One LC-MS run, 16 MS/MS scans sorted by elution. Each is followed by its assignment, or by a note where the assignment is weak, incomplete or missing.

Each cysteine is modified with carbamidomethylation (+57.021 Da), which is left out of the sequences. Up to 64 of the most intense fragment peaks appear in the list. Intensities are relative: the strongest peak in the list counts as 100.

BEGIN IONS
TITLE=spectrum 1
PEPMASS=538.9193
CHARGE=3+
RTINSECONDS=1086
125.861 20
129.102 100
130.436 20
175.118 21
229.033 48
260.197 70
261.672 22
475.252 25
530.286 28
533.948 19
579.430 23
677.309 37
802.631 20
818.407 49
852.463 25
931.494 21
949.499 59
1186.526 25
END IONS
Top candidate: no confident match

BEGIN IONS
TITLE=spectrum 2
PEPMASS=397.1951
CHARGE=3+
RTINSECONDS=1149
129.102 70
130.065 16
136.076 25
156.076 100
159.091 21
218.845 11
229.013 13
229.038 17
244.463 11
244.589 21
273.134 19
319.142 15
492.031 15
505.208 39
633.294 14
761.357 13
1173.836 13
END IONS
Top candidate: KNWQKDAYH
Confidence: almost certain, 98%
Ion assignments: 156.076 -> y1, 505.208 -> y4, 136.076 -> imm. Y, 159.091 -> imm. W, 319.142 -> y2, 633.294 -> y5, 761.357 -> y6

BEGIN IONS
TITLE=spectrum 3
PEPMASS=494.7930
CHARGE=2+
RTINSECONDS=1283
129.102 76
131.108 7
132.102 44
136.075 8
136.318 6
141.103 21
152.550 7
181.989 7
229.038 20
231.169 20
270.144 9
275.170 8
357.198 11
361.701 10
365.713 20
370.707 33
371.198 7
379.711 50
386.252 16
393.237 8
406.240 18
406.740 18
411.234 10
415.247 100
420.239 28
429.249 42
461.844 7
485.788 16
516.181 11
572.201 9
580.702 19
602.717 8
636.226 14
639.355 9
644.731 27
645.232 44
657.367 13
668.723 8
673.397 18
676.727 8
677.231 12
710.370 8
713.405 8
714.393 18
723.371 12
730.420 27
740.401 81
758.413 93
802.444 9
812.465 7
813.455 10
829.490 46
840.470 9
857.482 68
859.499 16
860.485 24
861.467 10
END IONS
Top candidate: KTRPSSTVI
Confidence: highly likely, 90%
Ion assignments: 758.413 -> b7, 740.401 -> b7-H2O, 857.482 -> b8, 379.711 -> b7++, 829.490 -> a8, 132.102 -> y1, 429.249 -> b8++, 370.707 -> b7-H2O++, 420.239 -> b8-H2O++, 730.420 -> a7, 860.485 -> y8, 231.169 -> y2, 386.252 -> b3, 485.788 -> p-H2O++, 657.367 -> b6, 639.355 -> b6-H2O, 371.198 -> b7-NH3++

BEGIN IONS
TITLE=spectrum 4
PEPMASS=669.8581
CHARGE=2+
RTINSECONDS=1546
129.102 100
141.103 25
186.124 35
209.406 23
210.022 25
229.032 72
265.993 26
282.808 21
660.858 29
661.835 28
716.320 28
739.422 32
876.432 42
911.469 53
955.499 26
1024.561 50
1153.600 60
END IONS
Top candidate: unidentified

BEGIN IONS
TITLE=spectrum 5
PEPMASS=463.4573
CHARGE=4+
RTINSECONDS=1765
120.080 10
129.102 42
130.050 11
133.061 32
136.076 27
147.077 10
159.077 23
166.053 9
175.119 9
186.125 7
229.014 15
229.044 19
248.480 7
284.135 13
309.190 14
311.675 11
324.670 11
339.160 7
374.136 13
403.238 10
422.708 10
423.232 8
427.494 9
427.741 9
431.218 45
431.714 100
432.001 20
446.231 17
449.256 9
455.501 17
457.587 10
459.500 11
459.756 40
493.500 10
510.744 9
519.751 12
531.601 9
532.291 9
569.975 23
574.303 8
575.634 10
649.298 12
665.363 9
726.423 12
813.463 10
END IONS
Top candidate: no confident match

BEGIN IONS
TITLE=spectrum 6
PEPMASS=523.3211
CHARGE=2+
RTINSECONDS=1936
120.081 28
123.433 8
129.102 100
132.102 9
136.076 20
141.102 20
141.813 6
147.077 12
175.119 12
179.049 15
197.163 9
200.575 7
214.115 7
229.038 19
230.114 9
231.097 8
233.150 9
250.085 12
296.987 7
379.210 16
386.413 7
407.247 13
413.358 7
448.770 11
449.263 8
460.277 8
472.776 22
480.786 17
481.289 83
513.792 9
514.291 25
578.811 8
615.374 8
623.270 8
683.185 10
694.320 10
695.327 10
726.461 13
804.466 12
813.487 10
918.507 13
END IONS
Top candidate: KIRTLNSTL
Confidence: highly likely, 85%
Alternative assignments: something unlisted (less likely, 15%)
Ion assignments: 726.461 -> b6, 407.247 -> b7++, 804.466 -> y7, 448.770 -> b8-H2O++, 813.487 -> b7, 132.102 -> y1, 233.150 -> y2, 449.263 -> b8-NH3++

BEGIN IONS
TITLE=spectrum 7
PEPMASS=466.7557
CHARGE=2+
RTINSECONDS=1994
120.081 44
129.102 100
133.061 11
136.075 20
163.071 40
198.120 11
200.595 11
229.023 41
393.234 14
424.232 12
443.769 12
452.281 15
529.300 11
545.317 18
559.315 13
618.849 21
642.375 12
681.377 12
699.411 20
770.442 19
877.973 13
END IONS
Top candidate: KEGTLLGASG
Confidence: highly likely, 90%
Ion assignments: 163.071 -> y2, 699.411 -> b7, 770.442 -> b8, 642.375 -> b6, 529.300 -> b5

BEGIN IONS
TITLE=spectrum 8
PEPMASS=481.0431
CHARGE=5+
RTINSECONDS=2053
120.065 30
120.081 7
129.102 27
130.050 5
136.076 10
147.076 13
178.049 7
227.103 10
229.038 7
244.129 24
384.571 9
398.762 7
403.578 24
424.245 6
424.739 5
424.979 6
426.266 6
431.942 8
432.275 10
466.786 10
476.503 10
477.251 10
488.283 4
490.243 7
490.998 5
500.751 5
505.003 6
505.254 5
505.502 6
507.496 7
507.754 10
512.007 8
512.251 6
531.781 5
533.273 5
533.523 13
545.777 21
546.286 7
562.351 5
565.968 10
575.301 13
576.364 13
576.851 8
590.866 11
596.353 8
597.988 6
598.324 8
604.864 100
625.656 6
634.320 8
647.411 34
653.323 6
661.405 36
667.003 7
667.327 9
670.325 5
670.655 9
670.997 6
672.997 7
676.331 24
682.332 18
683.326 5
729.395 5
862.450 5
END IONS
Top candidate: not identified

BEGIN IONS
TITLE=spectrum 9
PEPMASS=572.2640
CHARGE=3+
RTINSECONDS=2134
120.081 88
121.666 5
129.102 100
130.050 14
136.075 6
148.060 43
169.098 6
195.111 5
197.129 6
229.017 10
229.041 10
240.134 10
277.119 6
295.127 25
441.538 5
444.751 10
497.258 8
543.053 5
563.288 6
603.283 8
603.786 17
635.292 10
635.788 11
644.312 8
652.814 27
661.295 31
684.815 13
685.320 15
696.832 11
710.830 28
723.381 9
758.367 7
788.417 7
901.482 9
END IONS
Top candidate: KEFEKDKADDDVFE
Confidence: highly likely, 90%
Ion assignments: 120.081 -> imm. F, 148.060 -> y1, 661.295 -> b11++, 710.830 -> b12++, 295.127 -> y2, 603.786 -> b10++, 130.050 -> y1-H2O, 240.134 -> b2-H2O, 277.119 -> y2-H2O

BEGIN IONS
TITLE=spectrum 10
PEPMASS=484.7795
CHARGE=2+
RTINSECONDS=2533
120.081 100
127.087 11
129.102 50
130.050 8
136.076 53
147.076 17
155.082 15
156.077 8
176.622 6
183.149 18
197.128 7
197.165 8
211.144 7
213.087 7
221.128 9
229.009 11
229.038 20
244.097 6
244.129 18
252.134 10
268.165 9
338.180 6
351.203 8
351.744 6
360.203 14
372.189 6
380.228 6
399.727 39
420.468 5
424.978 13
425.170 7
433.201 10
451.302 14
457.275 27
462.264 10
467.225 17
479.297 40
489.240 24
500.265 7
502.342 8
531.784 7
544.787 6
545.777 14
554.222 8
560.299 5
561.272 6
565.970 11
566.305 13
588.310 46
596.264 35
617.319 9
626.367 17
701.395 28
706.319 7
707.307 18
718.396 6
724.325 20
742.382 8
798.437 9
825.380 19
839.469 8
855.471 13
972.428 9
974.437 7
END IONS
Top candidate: no confident match
Several fragments fit a peptide of similar m/z: KGPPVFTQEERY, charge 3, m/z 484.25; its peaks: 338.180 -> y2, 380.228 -> b4, 467.225 -> y3, 479.297 -> b5, 596.264 -> y4, 626.367 -> b6, 724.325 -> y5, 855.471 -> b8

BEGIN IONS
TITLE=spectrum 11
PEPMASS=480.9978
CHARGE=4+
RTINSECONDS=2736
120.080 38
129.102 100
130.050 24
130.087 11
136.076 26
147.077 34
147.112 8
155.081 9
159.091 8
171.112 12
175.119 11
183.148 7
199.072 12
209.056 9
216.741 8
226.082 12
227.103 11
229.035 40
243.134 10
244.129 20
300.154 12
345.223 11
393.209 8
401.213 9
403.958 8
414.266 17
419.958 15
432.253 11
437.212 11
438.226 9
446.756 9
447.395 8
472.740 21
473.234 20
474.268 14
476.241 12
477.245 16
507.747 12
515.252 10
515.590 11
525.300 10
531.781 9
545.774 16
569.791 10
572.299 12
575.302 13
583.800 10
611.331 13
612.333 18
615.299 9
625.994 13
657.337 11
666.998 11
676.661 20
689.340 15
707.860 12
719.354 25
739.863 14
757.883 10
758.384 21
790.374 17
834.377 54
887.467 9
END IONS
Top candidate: no peptide assigned

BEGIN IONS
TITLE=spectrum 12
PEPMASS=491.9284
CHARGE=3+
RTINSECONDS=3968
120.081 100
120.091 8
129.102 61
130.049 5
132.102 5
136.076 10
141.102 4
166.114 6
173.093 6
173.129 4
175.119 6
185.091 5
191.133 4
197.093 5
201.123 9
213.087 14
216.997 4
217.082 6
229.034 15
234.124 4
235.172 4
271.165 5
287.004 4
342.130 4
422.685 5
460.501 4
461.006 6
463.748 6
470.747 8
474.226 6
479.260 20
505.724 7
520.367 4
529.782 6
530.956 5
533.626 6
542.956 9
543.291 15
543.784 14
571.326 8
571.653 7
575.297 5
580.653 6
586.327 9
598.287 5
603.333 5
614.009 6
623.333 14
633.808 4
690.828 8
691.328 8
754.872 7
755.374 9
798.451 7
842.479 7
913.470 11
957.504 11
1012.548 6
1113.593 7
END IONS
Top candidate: no confident match

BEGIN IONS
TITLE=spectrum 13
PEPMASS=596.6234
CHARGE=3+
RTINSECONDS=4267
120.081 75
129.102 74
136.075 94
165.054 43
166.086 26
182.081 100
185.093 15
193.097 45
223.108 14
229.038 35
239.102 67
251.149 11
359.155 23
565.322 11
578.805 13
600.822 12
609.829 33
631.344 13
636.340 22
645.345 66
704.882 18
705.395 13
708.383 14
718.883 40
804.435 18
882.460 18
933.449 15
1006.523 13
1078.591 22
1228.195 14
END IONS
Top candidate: not identified

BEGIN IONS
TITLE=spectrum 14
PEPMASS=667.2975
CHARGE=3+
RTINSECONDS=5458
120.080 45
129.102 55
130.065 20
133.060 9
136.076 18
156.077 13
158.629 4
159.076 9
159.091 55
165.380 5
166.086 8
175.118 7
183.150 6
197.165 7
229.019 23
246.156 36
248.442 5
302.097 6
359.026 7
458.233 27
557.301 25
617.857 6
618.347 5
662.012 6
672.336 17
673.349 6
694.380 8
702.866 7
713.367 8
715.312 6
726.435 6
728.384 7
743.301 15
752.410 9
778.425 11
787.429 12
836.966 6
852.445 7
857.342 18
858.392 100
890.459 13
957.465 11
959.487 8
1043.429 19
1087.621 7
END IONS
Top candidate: no peptide assigned

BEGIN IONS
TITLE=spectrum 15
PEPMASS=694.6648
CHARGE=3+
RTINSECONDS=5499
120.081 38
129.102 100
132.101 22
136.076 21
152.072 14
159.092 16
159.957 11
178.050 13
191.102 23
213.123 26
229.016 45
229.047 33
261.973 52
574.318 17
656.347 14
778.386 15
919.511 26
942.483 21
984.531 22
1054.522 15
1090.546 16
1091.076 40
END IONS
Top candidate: no peptide assigned

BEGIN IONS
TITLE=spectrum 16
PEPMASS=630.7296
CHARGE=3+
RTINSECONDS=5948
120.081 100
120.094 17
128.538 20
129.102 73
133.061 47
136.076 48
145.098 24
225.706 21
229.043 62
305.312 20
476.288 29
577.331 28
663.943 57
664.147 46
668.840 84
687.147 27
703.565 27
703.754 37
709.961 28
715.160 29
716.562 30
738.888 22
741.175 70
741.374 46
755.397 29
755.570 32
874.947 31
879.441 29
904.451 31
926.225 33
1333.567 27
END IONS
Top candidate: none found

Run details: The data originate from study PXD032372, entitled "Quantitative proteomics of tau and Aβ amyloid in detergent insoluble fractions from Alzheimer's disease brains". The sample was taken from Homo sapiens. Experimental condition: material: frontal cortex; clinical group: Alzheimer's disease. Protein digestion was performed with Lys-N. Setup: Orbitrap Eclipse, HCD.